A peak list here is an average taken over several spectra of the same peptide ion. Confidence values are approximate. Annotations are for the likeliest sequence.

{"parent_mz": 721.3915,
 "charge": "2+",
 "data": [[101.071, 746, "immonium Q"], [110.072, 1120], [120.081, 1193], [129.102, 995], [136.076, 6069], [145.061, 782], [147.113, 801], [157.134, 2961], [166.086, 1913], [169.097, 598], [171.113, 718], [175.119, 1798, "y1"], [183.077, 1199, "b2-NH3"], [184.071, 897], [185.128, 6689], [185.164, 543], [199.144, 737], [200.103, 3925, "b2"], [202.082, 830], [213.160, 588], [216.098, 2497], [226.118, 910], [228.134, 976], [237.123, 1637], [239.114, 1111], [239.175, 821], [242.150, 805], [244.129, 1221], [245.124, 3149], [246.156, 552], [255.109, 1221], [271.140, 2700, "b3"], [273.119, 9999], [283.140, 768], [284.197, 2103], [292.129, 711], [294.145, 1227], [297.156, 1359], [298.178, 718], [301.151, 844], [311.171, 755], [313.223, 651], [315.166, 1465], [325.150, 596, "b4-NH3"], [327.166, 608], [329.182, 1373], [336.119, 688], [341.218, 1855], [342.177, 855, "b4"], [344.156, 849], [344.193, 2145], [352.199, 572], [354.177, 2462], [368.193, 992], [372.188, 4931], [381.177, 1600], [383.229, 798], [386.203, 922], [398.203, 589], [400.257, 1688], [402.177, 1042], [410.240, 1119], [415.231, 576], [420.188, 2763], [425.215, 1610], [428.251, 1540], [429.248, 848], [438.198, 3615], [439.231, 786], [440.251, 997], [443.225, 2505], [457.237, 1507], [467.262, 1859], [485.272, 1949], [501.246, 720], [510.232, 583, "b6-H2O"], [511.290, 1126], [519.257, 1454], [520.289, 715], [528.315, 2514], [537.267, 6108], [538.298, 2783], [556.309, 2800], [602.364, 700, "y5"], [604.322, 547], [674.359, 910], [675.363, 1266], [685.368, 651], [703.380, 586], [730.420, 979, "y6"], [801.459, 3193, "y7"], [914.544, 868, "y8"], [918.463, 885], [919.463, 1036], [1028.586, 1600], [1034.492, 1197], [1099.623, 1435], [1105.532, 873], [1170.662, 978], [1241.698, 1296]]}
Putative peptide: AQAAAN(+0.98)IAQLTVNR
Estimated confidence: 0.90
Molecular formula: C60H104N20O21 | Monoisotopic mass: 1440.7685 Da | Share of listed intensity explained: 12% | Source protein: Multidrug efflux pump subunit AcrA (acrA, P0AE06) | Location: 115-128 | Residues the ladder does not order: A1-Q2, A5-N6, L10-N13

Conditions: The sample is from Escherichia coli. The method of fragmentation was HCD.